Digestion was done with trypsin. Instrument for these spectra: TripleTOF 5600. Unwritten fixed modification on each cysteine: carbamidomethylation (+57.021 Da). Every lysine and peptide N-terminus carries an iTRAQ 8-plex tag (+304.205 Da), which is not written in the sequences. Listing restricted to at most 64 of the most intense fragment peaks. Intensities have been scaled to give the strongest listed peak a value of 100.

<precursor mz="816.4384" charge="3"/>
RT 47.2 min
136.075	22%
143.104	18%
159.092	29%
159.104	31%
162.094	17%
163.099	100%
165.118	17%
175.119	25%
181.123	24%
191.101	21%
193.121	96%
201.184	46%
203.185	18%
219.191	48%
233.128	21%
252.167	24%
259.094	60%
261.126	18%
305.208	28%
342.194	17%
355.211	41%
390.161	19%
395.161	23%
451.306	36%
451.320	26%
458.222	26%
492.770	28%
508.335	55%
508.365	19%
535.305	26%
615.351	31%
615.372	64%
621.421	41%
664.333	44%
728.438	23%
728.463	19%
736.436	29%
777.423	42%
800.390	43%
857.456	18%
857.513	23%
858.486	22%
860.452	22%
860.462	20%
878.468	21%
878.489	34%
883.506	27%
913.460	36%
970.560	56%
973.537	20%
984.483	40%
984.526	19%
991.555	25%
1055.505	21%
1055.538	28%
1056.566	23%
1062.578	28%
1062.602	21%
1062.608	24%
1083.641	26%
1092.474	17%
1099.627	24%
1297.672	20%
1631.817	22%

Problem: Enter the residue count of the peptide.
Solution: 17 residues long.

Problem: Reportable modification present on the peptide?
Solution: Nope.

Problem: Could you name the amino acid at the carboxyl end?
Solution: Lysine, symbol K.

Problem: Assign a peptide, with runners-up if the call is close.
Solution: TEEITLAGNMLSFDIGK
Match confidence: 0.99

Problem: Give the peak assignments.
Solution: 305.208 tag ion; 451.320 y_1+; 508.335 y_2+; 535.305 b_2+; 621.421 y_3+; 664.333 b_3+; 736.436 y_4+; 777.423 b_4+; 860.462 b_5-H2O+; 878.468 b_5+; 883.506 y_5+; 970.560 y_6+; 973.537 b_6-H2O+; 991.555 b_6+; 1062.602 b_7+; 1083.641 y_7+

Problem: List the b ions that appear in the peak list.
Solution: b2, b3, b4, b5, b6 and b7.

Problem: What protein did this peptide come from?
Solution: Leucine-rich repeat-containing N-terminal plant-type domain-containing protein (Ahy_A03g010486, A0A445DM99), residues 249 to 265; it is shared, with other genes numbering 2.

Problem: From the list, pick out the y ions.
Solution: y1, y2, y3, y4, y5, y6 and y7.

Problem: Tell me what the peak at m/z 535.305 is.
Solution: Ion: b_2+. m/z: 535.305. Corresponds to the first 2 residues (TE), charge 1+.